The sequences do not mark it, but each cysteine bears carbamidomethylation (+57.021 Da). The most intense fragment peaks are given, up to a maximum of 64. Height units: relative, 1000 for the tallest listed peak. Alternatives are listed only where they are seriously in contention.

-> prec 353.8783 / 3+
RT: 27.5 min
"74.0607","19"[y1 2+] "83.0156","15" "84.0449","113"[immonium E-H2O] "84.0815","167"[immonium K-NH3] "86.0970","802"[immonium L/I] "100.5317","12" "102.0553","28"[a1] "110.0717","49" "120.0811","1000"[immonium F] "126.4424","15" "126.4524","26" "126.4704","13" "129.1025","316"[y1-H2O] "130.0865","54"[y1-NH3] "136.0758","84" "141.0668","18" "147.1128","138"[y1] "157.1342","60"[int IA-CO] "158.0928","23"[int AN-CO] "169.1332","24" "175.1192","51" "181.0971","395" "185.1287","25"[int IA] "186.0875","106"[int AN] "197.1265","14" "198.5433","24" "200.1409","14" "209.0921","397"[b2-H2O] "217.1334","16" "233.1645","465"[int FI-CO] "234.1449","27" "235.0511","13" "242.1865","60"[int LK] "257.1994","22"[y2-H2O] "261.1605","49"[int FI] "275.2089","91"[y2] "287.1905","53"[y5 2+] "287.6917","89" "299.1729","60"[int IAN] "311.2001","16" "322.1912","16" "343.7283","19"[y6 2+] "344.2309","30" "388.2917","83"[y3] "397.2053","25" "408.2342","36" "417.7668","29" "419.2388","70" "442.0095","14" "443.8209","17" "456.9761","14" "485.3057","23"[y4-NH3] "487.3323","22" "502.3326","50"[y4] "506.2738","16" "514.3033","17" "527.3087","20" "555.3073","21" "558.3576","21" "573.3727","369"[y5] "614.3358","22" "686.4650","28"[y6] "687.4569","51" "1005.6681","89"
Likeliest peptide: EPFIANLKK, probability 0.99
Elemental formula: C50H82N12O13 | Matched intensity: 76% | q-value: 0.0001 | Protein: DUF676 domain-containing protein (SMACR_06554, A0A8S8ZSE8) | Location: 252-260 | Neutral mass: 1058.613 Da | Stretches of unproven order: E1-F3

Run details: The sample under study is from Sordaria macrospora. Conditions of this sample: strain: R19027 (wild type); genotype: wild type; genome: PRJNA391581; material: mycelium; time: 7 days; medium: BMM liquid medium; method: trypsin digestion, pH 8. For digestion, trypsin was used.